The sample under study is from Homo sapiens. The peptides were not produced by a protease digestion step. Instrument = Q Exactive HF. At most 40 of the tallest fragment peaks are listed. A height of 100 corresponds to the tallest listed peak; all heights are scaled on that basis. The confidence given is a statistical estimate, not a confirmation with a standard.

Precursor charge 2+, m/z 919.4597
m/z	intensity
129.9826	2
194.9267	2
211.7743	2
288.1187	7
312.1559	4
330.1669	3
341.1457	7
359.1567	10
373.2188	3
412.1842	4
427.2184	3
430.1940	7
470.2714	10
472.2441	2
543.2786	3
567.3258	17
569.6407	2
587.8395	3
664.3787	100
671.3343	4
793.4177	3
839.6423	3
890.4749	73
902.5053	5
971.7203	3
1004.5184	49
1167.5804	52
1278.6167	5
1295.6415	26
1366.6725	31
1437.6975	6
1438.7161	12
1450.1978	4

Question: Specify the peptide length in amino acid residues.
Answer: Residue count: 17.

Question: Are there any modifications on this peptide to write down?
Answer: No, none.

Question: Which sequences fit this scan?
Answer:
* ISEAAAQYNPEPPPPRT - firm, 99%

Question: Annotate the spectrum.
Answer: 288.12 (internal SEA), 312.16 (b3-H2O), 330.17 (b3), 341.15 (internal NPE), 359.16 (internal SEAA), 373.22 (y3), 470.27 (y4), 472.24 (b5), 543.28 (b6), 567.33 (y5), 664.38 (y6), 671.33 (b7), 793.42 (y7), 890.47 (y8), 1004.52 (y9), 1167.58 (y10), 1278.62 (y11-NH3), 1295.64 (y11), 1366.67 (y12)

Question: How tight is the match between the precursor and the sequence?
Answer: Compared with the calculated m/z (919.4576), the error amounts to +2.3 ppm.

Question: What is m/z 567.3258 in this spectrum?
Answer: m/z 567.3258 = y5; the last 5 residues (PPPRT), charge 1+.

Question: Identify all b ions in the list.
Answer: b3, b5, b6 and b7.